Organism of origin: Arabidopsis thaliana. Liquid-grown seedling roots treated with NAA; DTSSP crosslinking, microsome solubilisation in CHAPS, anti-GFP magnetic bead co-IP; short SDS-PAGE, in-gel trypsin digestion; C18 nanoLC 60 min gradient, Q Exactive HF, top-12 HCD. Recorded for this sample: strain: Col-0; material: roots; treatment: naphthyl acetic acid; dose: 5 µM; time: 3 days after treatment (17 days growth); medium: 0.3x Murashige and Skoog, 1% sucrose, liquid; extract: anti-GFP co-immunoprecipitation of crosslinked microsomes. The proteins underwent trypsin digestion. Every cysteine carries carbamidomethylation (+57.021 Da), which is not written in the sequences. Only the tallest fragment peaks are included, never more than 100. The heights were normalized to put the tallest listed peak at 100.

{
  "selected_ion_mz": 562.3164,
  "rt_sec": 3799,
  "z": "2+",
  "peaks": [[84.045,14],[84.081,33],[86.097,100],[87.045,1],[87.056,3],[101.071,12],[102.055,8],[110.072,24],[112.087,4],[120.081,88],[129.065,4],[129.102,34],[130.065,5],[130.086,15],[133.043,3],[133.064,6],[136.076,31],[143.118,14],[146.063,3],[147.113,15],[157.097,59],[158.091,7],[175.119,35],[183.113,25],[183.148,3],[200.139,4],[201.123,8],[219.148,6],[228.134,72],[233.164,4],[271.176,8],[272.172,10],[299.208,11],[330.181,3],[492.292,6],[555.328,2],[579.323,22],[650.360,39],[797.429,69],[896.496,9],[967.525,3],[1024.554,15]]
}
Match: VGAVFASGFIR
Probability: 99%
Runners-up: none
Monoisotopic mass: 1122.6186 Da
Mass error: -0.3 ppm
Bond coverage: 8 of 10
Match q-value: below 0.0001
Residues whose order the peaks leave open: G8-I10
What each peak is: {"86.097": "imm L/I", "101.071": "int GA-CO", "112.087": "imm R-NH3", "120.081": "imm F", "129.065": "int GA", "129.102": "a2", "157.097": "b2", "158.091": "y1-NH3", "175.119": "y1", "200.139": "a3", "228.134": "b3", "271.176": "y2-NH3", "492.292": "y4", "579.323": "y5", "650.360": "y6", "797.429": "y7", "896.496": "y8", "967.525": "y9", "1024.554": "y10"}